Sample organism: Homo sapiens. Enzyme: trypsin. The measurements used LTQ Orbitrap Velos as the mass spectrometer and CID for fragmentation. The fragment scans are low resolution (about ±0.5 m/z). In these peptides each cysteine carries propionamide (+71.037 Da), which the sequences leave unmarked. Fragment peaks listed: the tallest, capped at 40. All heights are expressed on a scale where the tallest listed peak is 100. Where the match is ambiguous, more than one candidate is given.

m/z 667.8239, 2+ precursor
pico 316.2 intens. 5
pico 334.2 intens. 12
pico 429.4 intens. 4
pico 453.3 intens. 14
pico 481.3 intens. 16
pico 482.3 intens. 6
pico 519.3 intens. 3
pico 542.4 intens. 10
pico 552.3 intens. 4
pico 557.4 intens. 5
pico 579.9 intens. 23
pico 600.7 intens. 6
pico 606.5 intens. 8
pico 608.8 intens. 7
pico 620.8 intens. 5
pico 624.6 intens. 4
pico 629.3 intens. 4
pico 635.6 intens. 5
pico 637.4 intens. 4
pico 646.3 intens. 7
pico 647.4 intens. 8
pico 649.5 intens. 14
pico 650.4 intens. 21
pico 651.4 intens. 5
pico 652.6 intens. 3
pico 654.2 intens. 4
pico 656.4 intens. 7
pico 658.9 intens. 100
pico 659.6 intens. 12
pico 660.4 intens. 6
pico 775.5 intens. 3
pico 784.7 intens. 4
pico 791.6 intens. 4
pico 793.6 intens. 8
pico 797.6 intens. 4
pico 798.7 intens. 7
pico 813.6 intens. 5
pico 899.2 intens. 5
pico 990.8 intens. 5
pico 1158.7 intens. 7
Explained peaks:
793.6  y7
316.2  b2
429.4  b3
542.4  b4
798.7  b6
1158.7  b9
519.3  y5-H2O
647.4  y6-H2O
775.5  y7-H2O
658.9  precursor-H2O++
Top hit: WELLQQM[Oxidation]NVGT
ID confidence: 99%
Modifications: oxidation on M7; Molecular formula: C58H91N15O19S; Calculated mass: 1333.6336 Da; Bond coverage: 5 of 10; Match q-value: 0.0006; Protein match: Keratin, type II cytoskeletal 2 epidermal (KRT2, P35908); Protein positions: 210-220; Organism: Homo sapiens; Measured neutral mass: 1333.633 Da; Stretches of unproven order: W1-E2, M7-V9, G10-T11